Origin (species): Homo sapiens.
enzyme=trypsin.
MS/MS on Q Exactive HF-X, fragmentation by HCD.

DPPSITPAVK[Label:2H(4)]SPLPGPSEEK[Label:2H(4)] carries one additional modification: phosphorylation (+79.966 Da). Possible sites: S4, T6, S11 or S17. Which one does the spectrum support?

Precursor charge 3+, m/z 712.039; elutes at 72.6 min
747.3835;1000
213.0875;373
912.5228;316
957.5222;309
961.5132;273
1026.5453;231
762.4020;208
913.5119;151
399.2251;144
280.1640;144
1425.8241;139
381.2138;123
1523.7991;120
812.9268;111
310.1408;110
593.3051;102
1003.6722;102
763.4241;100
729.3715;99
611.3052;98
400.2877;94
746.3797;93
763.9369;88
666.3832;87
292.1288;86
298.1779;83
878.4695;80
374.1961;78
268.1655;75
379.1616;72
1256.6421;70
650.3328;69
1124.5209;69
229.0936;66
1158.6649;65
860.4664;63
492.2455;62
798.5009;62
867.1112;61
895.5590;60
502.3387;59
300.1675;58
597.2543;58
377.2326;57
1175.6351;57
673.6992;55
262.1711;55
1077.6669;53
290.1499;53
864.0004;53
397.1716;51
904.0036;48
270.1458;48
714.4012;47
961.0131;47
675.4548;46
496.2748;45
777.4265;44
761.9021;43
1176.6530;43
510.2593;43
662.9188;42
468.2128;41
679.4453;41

b6 at 611.3052, b9 at 878.4695 and y10 at 1124.5209 can be explained by S11 but not by T6. The signal assigned to y5 at 593.3051, y7 at 747.3835 and y9 at 957.5222 is compatible with S11 and not with S17. b6 at 611.3052, y15^2 at 812.9268 and b9 at 878.4695 can be explained by S11 but not by S4. The modification is located at S11, i.e. DPPSITPAVK[Label:2H(4)]S[Phospho]PLPGPSEEK[Label:2H(4)].

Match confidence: 0.99
Ions assigned: {"b2": 213.0875, "y2-18": 262.1711, "int PAV": 268.1655, "int TPA": 270.1458, "int PSI-18": 280.1640, "b3-18": 292.1288, "int PSI": 298.1779, "b3": 310.1408, "y7^2": 374.1961, "b4-18": 379.1616, "b4": 397.1716, "int PSIT": 399.2251, "int PAVK[Label:2H(4)]": 400.2877, "int PGPSE": 468.2128, "b5-18": 492.2455, "int PPSIT": 496.2748, "b5": 510.2593, "y5": 593.3051, "int PGPSEE": 597.2543, "b6": 611.3052, "y6": 650.3328, "y19^3": 673.6992, "y7-18": 729.3715, "y7": 747.3835, "y14^2": 762.4020, "y15-98^2": 763.9369, "y15^2": 812.9268, "y8": 860.4664, "y17-98^2": 864.0004, "b9": 878.4695, "y18-98^2": 912.5228, "y9": 957.5222, "y18^2": 961.5132, "y10-98": 1026.5453, "y10": 1124.5209, "y11-98": 1158.6649, "b12-98": 1176.6530, "y11": 1256.6421, "y14-98": 1425.8241, "y14": 1523.7991}